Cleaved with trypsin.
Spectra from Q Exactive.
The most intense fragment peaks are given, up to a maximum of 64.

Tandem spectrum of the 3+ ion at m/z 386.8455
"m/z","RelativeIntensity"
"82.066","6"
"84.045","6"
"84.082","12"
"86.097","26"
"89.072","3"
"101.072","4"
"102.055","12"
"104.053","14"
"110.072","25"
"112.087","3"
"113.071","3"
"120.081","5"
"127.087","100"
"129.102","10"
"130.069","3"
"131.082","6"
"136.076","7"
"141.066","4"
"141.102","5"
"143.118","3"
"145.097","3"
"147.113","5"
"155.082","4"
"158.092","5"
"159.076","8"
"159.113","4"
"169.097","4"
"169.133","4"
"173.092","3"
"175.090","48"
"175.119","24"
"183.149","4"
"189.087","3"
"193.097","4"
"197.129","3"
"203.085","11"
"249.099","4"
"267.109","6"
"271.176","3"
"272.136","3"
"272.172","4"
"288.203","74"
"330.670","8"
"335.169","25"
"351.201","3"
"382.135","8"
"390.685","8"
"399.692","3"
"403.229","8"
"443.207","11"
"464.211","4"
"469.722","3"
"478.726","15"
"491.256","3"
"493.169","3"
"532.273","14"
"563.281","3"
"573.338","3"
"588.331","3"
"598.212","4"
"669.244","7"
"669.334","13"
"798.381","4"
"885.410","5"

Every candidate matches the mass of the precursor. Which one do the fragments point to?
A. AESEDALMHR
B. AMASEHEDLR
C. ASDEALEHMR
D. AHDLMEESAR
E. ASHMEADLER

Best fit: B
Matched b and y ions by option: 1 for A, 12 for B, 3 for C, 1 for D and 3 for E.

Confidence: 0.99
Assigned peaks: 175.12 y1, 288.20 y2, 403.23 y3, 532.27 y4, 669.33 y5, 335.17 y5++, 798.38 y6, 399.69 y6++, 885.41 y7, 443.21 y7++, 478.73 y8++, 203.09 b2, 158.09 y1-NH3, 271.18 y2-NH3, 390.69 y6-H2O++, 469.72 y8-H2O++, 175.09 a2, 131.08 int AS-CO, 141.07 int AS-H2O, 159.08 int AS, 249.10 int EH-H2O, 267.11 int EH, 382.14 int HED, 84.05 immonium E-H2O, 86.10 immonium L/I, 102.06 immonium E, 104.05 immonium M, 110.07 immonium H, 112.09 immonium R-NH3